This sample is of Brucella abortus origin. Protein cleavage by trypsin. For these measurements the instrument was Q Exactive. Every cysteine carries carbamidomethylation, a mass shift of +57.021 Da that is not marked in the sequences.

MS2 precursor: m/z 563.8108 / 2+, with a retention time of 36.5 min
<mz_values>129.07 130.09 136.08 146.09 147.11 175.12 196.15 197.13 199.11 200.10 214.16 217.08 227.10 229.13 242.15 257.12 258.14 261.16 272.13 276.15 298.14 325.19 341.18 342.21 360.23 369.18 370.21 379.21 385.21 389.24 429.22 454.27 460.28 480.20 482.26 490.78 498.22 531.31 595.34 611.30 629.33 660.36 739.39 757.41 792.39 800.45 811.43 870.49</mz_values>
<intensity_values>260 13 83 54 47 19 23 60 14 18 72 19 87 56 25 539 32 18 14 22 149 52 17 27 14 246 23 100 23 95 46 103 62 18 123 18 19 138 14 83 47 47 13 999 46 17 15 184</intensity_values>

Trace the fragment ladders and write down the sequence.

Precursor m/z 563.8108, charge 2+, neutral mass 1125.607 Da.

y ions in order from the C-terminus, measured from water plus a proton (19.018):
y1 147.11: +128.09 = K
y2 276.15: +129.04 = E
y3 389.24: +113.09 = L/I
y4 460.28: +71.04 = A
y5 531.31: +71.03 = A
y6 660.36: +129.05 = E
y7 757.41: +97.05 = P
y8 870.49: +113.08 = L/I
Gap between the last y ion and the whole peptide (MH+): 256.12 = perhaps Q + Q

b ladder as read from the N-terminus, with a proton (1.007) as the base:
b? 129.07: +128.06 = perhaps Q, or A + G (order unknown)
b? 257.12: +128.05 = Q
b? 370.21: +113.09 = L/I

Partial sequence: <128.06>QLPEAALEK. L is written for L/I.

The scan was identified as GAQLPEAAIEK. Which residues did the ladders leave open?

128.06 = GA (calculated 128.059)
The whole peptide comes to 1125.603 Da, against 1125.607 measured.

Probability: 99%
Fragment ions: [(757.41, "y7"), (257.12, "b3"), (129.07, "b2"), (369.18, "int. PEAA"), (870.49, "y8"), (298.14, "int. PEA"), (531.31, "y5"), (482.26, "int. PEAAI"), (379.21, "y7(2+)"), (389.24, "y3"), (227.10, "int. PE"), (611.30, "int. PEAAIE"), (214.16, "int. QL-CO"), (460.28, "y4"), (229.13, "a3"), (660.36, "y6"), (147.11, "y1"), (342.21, "a4"), (242.15, "int. QL"), (385.21, "int. EAAI"), (370.21, "b4"), (276.15, "y2"), (490.78, "y9-H2O(2+)"), (200.10, "int. AQ"), (272.13, "int. EAA"), (199.11, "int. PE-CO"), (739.39, "y7-H2O"), (130.09, "y1-NH3")]